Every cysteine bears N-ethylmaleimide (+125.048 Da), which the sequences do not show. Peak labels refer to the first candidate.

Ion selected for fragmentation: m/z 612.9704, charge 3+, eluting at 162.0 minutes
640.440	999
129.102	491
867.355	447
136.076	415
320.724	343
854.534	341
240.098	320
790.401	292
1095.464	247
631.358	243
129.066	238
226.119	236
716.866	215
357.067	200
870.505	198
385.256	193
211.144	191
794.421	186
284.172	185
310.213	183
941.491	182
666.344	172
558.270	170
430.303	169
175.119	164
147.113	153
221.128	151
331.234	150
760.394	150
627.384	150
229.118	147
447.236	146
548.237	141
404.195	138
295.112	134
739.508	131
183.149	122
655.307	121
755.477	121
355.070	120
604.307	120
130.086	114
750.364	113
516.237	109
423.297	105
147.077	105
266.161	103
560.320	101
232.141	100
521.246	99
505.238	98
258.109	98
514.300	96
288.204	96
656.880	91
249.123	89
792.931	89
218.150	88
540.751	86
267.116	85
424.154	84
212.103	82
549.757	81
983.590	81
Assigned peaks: 129.102 -> y1-H2O, 130.086 -> y1-NH3, 136.076 -> immonium Y, 147.113 -> y1, 240.098 -> b2-H2O, 258.109 -> b2, 266.161 -> y2-H2O, 284.172 -> y2, 447.236 -> y3, 560.320 -> y4, 631.358 -> y5, 666.344 -> y10++, 716.866 -> y11++, 790.401 -> y12++, 794.421 -> y6, 941.491 -> y7
Proposed sequence: EQFTFDKFYALYHK - 0.99
Molecular formula: C90H121N19O23 | Mass error: +0.6 ppm | Matched intensity: 30% | Protein: 1-phosphatidylinositol 4,5-bisphosphate phosphodiesterase (norpA, P13217) | Species: Drosophila melanogaster | Observed mass: 1835.889 Da | Residues the ladder does not order: E1-Q2, F5-K7
Further peaks fit a co-eluting peptide: M[Oxidation]FEKDAEIDVPLVLAK [z=3] - 218.150 -> y2, 295.112 -> b2, 331.234 -> y3, 424.154 -> b3, 430.303 -> y4, 640.440 -> y6, 739.508 -> y7, 854.534 -> y8, 867.355 -> b7, 1095.464 -> b9

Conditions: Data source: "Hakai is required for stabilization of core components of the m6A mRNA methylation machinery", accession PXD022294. Organism: Drosophila melanogaster. Conditions of this sample: strain: S2R+; material: cells; genotype: control knockdown (lacZ dsRNA). Proteolysis was carried out with trypsin. Precursors were fragmented using HCD; instrument: Q Exactive Plus.